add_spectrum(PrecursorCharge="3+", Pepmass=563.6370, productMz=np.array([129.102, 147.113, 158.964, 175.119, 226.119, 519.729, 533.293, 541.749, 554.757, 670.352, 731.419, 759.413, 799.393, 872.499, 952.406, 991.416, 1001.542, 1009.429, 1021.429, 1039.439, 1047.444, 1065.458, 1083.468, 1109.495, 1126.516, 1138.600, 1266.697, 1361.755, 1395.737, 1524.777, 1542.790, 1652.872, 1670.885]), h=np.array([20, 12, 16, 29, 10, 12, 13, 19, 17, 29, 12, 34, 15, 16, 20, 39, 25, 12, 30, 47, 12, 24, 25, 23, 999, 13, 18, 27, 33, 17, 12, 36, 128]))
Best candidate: EPTPRPVIEHKEEK
Conf.: fairly confident
Error: -0.1 ppm
Cleavages seen: 5 of 13
Source protein: Putative cytochrome b/b6 (petB, A0A2K5AP22)
Residues: 465-478
Protein's organism: Candidatus Nitrosocaldus
Observed mass: 1687.889 Da
Order not fixed by the main ion series: E1-T3, P4-I8, K11-E13
Marked peaks:
m/z 759.413: b7-18
m/z 1395.737: b12-18
m/z 670.352: y5
m/z 1361.755: y11
m/z 1001.542: b9-18
m/z 129.102: y1-18
m/z 1266.697: b11-18
m/z 1524.777: b13-18
m/z 872.499: b8-18
m/z 799.393: y6
m/z 1138.600: b10-18
m/z 533.293: y4
m/z 147.113: y1
m/z 1542.790: b13

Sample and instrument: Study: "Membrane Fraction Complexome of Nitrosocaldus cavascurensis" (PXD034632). Organism: Candidatus Nitrosocaldus cavascurensis. Sample details: material: cell membrane fraction; medium: freshwater medium with 1 mM ammonium chloride and 1 mM pyruvate; setting: bioreactor batch culture at 68 °C, pH 7.0; extract: n-dodecyl-beta-D-maltoside solubilized membrane proteins, blue-native PAGE gel bands. The protease here was trypsin. Instrument used: Q Exactive HF. The peak lists were processed by MaxQuant, which moves fragments of known charge to their 1+ m/z.